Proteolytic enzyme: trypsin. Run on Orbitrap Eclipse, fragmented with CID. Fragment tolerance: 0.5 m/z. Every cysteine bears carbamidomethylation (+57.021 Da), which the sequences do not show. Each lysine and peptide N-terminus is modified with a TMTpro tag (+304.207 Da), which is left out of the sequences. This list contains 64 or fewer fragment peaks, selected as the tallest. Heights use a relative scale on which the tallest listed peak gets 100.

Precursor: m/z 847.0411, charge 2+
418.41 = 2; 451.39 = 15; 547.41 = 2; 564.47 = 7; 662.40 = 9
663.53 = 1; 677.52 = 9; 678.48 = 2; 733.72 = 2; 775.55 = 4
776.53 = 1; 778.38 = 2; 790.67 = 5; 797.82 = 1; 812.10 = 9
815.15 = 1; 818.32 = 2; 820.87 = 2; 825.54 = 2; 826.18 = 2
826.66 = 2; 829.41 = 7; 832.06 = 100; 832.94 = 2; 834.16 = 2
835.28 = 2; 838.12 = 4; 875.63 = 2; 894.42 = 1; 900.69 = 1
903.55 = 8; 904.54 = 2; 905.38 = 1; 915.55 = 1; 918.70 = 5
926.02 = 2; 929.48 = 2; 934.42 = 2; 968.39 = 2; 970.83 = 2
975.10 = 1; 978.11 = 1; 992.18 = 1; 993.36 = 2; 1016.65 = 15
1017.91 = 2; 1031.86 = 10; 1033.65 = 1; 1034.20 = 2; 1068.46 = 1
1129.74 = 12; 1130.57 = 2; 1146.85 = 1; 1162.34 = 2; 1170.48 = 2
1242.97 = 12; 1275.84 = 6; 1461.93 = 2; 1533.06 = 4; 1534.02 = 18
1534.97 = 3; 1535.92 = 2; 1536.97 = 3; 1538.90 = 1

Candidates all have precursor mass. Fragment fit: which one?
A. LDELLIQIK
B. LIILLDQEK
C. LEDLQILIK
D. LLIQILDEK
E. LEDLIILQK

Choice C (LEDLQILIK). The matched b and y ions number 10 for A, 5 for B, 16 for C, 5 for D and 10 for E.

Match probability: 0.99
Ion assignments: y1 (451.39) | y2 (564.47) | b3 (662.40) | b3 isotope (663.53) | y3 (677.52) | y3 isotope (678.48) | b4 (775.55) | b4 isotope (776.53) | y4 (790.67) | precursor-H2O++ (838.12) | b5 (903.55) | b5 isotope (904.54) | y5 (918.70) | b6 (1016.65) | y6 (1031.86) | b7 (1129.74) | b7 isotope (1130.57) | b8 (1242.97) | y8 (1275.84)